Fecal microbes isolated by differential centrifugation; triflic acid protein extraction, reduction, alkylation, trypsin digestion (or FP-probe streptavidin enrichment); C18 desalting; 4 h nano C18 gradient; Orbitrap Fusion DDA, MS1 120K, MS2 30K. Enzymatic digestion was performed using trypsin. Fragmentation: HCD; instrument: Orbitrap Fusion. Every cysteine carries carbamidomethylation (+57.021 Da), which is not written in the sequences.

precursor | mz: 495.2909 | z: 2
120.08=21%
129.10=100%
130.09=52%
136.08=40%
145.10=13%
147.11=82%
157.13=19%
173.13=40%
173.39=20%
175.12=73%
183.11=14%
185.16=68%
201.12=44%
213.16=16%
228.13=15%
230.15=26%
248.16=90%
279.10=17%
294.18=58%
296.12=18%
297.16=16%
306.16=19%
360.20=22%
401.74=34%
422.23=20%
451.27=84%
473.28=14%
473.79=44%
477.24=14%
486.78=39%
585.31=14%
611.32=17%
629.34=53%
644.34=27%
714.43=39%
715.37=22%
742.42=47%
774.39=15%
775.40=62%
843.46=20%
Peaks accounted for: 129.10 -> y1-H2O, 248.16 -> y2, 147.11 -> y1, 629.34 -> b5, 130.09 -> y1-NH3, 742.42 -> b6, 486.78 -> precursor-NH3++, 714.43 -> a6, 230.15 -> y2-H2O, 843.46 -> b7, 422.23 -> b7++, 306.16 -> b5-H2O++, 611.32 -> b5-H2O
Assignment: [Carbamyl]-RINTTITK [long shot]